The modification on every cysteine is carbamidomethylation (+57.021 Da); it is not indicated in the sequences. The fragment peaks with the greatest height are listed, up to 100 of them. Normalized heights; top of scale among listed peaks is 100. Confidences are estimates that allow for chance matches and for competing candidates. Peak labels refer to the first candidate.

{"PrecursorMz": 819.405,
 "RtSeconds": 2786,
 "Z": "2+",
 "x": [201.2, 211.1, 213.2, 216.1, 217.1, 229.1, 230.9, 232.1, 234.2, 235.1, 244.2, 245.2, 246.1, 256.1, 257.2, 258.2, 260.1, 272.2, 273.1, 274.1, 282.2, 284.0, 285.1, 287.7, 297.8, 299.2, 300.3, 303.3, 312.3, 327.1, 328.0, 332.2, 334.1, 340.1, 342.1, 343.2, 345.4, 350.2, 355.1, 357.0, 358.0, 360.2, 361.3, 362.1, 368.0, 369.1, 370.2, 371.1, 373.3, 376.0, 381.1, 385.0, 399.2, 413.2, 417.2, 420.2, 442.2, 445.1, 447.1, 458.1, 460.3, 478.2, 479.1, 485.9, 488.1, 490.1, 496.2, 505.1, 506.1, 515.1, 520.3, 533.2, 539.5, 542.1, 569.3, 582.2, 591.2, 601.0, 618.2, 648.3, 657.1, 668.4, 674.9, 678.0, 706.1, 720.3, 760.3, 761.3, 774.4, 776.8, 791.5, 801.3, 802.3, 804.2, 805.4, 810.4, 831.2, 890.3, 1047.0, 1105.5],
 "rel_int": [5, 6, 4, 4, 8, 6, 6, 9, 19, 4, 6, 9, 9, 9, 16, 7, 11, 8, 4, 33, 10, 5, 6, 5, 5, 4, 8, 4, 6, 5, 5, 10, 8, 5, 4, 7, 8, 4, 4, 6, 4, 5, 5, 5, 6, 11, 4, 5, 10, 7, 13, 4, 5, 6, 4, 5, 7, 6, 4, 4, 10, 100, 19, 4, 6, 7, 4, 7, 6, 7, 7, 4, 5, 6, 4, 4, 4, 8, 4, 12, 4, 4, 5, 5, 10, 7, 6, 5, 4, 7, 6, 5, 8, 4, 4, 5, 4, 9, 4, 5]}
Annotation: y2 +SK at 234.2 | y3 +F at 381.1 | y4 +P at 478.2 | y5 +I at 591.2 | y6 +G at 648.3 | y8 +EL at 890.3 | y10 +SQ at 1105.5 | b2 +IC at 274.1 | b3 +V at 373.3 | b4 +C at 533.2 | y2-NH3 at 217.1 | y4-H2O at 460.3 | b2-H2O at 256.1 | b3-H2O at 355.1 | b4-H2O at 515.1 | a6 at 720.3 | y4 isotope at 479.1
Potential peptides:
#1 ICVCSQELGIPFSK (confidence 0.99)
Elemental formula: C71H116N18O22S2 | Share of listed intensity explained: 36% | Bond coverage: 9 of 13 | Taxon: Bacillus subtilis | Neutral mass: 1636.795 Da | Order not shown by the fragments: I1-C2, S5-Q6, E7-L8, S13-K14

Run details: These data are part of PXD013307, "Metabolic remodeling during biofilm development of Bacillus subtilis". Biological source: Bacillus subtilis subsp. subtilis NCIB 3610 = ATCC 6051 = DSM 10. The sample: strain: NCIB 3610; material: pellicle biofilm cells; time: 28 h. Digest: trypsin. Fragmentation method: HCD. Expect fragment mass errors of up to 0.5 m/z.